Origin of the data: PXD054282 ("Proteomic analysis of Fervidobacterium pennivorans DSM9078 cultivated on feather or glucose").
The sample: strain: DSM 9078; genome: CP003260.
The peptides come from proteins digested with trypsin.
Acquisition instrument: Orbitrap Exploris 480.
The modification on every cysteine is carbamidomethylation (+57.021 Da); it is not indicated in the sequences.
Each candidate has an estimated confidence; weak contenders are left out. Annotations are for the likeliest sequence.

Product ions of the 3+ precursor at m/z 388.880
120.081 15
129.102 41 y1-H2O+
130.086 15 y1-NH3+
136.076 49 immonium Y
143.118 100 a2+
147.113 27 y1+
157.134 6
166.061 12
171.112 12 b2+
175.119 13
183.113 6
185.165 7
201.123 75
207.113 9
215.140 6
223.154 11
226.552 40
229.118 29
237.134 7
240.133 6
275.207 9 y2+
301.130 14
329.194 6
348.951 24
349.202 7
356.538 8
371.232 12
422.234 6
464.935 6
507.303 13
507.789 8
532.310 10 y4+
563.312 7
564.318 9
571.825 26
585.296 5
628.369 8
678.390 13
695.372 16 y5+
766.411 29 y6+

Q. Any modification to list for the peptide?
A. Modifications to report: none.

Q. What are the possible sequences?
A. GIDLAYEQKK
Confidence: high, 99%

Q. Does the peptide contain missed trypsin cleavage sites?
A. The sequence shows 1: after K9.